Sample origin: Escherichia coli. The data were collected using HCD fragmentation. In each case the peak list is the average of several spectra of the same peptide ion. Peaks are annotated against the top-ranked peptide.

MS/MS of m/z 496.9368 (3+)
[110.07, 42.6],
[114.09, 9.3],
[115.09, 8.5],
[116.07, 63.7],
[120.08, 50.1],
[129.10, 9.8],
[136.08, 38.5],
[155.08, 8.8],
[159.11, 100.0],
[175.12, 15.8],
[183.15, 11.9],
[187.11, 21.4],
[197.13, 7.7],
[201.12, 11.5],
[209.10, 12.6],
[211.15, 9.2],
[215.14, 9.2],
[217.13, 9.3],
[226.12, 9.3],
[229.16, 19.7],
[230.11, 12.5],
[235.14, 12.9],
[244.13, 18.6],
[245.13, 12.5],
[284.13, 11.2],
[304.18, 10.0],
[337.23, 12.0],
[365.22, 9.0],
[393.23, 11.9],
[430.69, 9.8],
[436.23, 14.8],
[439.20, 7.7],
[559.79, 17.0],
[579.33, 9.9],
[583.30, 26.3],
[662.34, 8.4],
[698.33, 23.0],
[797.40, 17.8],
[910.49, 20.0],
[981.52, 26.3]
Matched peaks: immonium H 110.07 | immonium F 120.08 | a2+ 159.11 | y1+ 175.12 | b2+ 187.11 | int. HA 209.10 | int. ALHA 393.23 | y3+ 436.23 | y9++ 559.79 | b6+ 579.33 | y4+ 583.30 | y5+ 698.33 | y6+ 797.40 | y7+ 910.49 | y8+ 981.52
Sequences that fit:
#1 SVALHAIVDFFNR (99%)
PTMs: none
Calculated mass: 1487.7885 Da
Residues whose order the peaks leave open: S1-V2, A3-L4, F11-N12